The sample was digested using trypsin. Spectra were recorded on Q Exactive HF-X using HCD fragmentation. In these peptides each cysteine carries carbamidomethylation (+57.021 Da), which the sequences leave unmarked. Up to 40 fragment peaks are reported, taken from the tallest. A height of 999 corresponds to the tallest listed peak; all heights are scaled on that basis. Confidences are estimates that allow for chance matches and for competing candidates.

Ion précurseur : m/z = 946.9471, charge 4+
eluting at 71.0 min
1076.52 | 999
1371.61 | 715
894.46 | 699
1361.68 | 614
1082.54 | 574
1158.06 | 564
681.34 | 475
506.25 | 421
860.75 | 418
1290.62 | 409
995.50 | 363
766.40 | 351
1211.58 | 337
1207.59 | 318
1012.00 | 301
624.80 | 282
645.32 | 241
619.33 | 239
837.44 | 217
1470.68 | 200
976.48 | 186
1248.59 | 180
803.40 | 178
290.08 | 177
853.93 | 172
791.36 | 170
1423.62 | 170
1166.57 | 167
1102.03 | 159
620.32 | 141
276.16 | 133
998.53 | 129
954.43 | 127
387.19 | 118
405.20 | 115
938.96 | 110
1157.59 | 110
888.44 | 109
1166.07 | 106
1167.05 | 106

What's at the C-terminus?
K = lysine.

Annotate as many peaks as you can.
y2 at 276.16; int. CE at 290.08; y3-H2O at 387.19; y3 at 405.20; y4 at 506.25; y5 at 619.33; b11++ at 624.80; b12++ at 681.34; y6 at 766.40; b14++ at 803.40; y7 at 837.44; b15++ at 853.93; b16-H2O++ at 888.44; y8 at 894.46; b17-H2O++ at 938.96; b18++ at 976.48; y9 at 995.50; b19++ at 1012.00; b20++ at 1076.52; y10 at 1082.54; b21++ at 1158.06; b22++ at 1207.59; y11 at 1211.58; b11 at 1248.59; b12 at 1361.68; y12 at 1371.61; y13 at 1470.68

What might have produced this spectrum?
1. VPTSHTRNPEEIPFTSTGAEYVCESTGAFLTEEK (99%)

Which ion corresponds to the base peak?
The peak at m/z 1076.52 is the ion b20++, which here means the first 20 residues (VPTSHTRNPEEIPFTSTGAE), charge 2+.

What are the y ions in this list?
y2, y3, y4, y5, y6, y7, y8, y9, y10, y11, y12 and y13.

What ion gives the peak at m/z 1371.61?
That peak, m/z 1371.61, is y12: the last 12 residues (CESTGAFLTEEK), charge 1+.